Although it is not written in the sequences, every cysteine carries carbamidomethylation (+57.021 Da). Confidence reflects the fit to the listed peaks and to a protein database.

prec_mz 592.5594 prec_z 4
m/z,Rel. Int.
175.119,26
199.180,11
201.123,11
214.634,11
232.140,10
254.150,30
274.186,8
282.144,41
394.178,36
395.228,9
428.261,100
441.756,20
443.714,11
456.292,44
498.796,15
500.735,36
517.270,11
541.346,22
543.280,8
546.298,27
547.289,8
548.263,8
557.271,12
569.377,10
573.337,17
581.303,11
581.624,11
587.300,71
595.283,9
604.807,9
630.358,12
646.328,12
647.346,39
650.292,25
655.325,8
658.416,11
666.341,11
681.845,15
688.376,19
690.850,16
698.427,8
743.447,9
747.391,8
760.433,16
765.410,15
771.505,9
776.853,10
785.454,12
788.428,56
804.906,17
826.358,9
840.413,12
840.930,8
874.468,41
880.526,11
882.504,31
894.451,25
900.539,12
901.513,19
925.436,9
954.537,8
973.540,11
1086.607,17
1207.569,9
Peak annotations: 175.119 = y1 +R, 232.140 = y2 +G, 428.261 = y4 +PV, 214.634 = y4++, 541.346 = y5 +I, 688.376 = y6 +M(ox), 581.303 = b5, 548.263 = b10++, 604.807 = b11++ +I, 655.325 = b12++ +T, 690.850 = b13++ +A, 747.391 = b14++ +I, 804.906 = b15++ +D, 840.413 = b16++ +A, 646.328 = b12-H2O++, 681.845 = b13-H2O++, 254.150 = int. PVG
Rank 1: KSVHEPMQTGITAIDAM(ox)IPVGR
Confidence: very strong, 99%
PTMs: oxidation on M17
Molecular formula: C101H171N29O32S2
Error: -0.1 ppm
Matched intensity: 28%
Order not fixed by the main ion series: K1-E5, P6-G10, P19-V20

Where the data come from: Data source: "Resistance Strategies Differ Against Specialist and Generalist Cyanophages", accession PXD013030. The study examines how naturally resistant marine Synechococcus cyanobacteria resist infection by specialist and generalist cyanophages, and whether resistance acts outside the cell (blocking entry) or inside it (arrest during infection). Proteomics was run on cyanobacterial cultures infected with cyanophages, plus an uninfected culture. Enzyme: trypsin. Fragmentation by HCD; spectra measured on Q Exactive.